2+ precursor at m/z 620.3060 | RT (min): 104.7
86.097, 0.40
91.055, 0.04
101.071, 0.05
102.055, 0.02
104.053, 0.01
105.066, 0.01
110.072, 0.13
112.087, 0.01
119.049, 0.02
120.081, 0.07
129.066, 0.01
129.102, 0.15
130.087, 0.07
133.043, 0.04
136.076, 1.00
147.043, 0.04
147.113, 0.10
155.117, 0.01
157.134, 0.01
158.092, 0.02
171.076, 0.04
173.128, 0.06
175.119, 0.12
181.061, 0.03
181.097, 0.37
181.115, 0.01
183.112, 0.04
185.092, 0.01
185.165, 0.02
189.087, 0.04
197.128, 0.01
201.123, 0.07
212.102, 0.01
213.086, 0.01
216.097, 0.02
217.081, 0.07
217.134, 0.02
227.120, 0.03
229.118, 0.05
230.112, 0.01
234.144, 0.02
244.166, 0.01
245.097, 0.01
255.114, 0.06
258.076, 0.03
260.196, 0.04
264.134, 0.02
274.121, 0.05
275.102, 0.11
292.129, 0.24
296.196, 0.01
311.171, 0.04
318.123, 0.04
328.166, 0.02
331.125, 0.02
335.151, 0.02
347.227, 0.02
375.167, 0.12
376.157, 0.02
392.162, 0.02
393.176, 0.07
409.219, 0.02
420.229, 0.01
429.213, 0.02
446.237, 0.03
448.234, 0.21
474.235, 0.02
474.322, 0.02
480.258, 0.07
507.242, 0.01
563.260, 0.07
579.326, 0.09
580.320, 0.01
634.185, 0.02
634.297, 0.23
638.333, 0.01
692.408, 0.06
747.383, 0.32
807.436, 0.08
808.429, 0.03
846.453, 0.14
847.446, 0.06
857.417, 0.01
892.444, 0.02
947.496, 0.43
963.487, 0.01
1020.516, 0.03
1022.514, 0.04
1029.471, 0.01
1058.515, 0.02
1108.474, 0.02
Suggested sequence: YQTVIADIC[+57.0215]R selected as M+1
Est. probability: 90%
Calculated monoisotopic mass: 1237.6125 Da | Explained intensity: 62% | Protein: Squalene synthase (FDFT1, P37268) | Protein's organism: Homo sapiens
Assignments: 175.12 [y(1)], 335.15 [y(2)], 448.23 [y(3)], 563.26 [y(4)], 634.30 [y(5)], 747.38 [y(6)], 846.45 [y(7)], 947.50 [y(8)], 292.13 [b(2)], 393.18 [b(3)], 158.09 [y(1)-NH3], 318.12 [y(2)-NH3], 274.12 [b(2)-H2O], 275.10 [b(2)-NH3], 375.17 [b(3)-H2O], 474.24 [b(4)-H2O], 264.13 [a(2)], 173.13 [internal TV-CO], 183.11 [internal TV-H2O], 201.12 [internal TV], 212.10 [internal QT-H2O], 229.12 [internal DI], 230.11 [internal QT], 86.10 [imm L/I], 101.07 [imm Q], 112.09 [imm R-NH3], 133.04 [imm C(cam)], 136.08 [imm Y]

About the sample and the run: The specimen is from Homo sapiens. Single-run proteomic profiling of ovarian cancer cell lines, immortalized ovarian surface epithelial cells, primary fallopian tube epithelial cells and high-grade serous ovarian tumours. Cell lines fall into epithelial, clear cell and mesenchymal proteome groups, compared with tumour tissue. Recorded for this sample: material: cell line; strain: OVCAR3. Proteins were digested with trypsin. Peptides were fragmented with HCD.